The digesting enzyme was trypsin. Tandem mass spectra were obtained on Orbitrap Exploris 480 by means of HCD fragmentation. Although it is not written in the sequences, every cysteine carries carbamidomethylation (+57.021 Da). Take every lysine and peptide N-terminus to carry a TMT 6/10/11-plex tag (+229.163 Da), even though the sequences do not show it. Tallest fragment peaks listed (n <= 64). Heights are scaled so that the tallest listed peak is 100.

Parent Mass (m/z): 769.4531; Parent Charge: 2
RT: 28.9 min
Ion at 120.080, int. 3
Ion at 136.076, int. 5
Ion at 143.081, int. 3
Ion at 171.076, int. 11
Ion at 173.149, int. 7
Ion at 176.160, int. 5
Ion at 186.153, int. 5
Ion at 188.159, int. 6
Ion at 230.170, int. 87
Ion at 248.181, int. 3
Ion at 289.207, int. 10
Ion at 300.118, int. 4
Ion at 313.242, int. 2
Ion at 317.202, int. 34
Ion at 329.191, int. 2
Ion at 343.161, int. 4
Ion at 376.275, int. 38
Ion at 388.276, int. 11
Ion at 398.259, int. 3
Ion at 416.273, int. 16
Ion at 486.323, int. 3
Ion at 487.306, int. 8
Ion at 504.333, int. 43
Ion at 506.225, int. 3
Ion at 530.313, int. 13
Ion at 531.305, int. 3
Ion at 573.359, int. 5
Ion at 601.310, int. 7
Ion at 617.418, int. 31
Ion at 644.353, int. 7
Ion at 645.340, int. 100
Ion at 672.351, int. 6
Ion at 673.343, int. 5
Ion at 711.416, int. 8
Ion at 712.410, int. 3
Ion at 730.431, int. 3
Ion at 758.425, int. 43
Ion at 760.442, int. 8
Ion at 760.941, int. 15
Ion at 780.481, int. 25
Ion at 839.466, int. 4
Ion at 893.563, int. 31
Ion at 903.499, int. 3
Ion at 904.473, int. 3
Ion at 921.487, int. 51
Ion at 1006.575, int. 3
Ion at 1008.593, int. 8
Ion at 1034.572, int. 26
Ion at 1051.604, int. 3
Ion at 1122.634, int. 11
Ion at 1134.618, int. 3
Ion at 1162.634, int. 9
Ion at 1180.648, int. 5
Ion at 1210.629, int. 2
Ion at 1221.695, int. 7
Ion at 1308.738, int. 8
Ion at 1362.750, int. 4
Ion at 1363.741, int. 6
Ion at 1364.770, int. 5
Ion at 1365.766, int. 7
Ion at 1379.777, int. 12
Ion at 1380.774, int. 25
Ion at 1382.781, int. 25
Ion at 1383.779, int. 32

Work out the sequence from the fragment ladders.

The precursor is at m/z 769.4531, its charge is 2+, and its neutral mass is 1536.892 Da.

y ladder, starting at 19.018 for water plus a proton, read from the C-terminus:
y1 376.275: +357.257 = K(+229.16)
y2 504.333: +128.058 = Q
y3 617.418: +113.085 = L/I
y4 780.481: +163.063 = Y
y5 893.563: +113.082 = L/I
y6 1008.593: +115.030 = D
y7 1122.634: +114.041 = N
y8 1221.695: +99.061 = V
The whole peptide (MH+) lies 316.20 above the last y ion, matching S with the terminal +229.16

The b series goes from the N-terminus, and its starting value is a proton (1.007):
b1 317.202: +316.195 = S with the terminal +229.16
b2 416.273: +99.071 = V
b3 530.313: +114.040 = N
b4 645.340: +115.027 = D
b5 758.425: +113.085 = L/I
b6 921.487: +163.062 = Y
b7 1034.572: +113.085 = L/I
b8 1162.634: +128.062 = Q
Taking water and the last b ion from MH+ leaves 357.25 = K(+229.16)

SVNDLYIQK, calculated mass 1536.892 Da, is the peptide that was matched. The mass differences alone cannot distinguish L from I.

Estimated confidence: 0.99
Assignments: 136.076 = Imm-Y; 230.170 = whole tag; 289.207 = a1; 317.202 = b1; 343.161 = internal NDL; 376.275 = y1; 388.276 = a2; 398.259 = b2-H2O; 416.273 = b2; 486.323 = y2-H2O; 487.306 = y2-NH3; 504.333 = y2; 506.225 = internal NDLY; 530.313 = b3; 617.418 = y3; 645.340 = b4; 730.431 = a5; 758.425 = b5; 760.442 = precursor-H2O++; 760.941 = precursor-NH3++; 780.481 = y4; 893.563 = y5; 921.487 = b6; 1006.575 = a7; 1008.593 = y6; 1034.572 = b7; 1122.634 = y7; 1162.634 = b8; 1221.695 = y8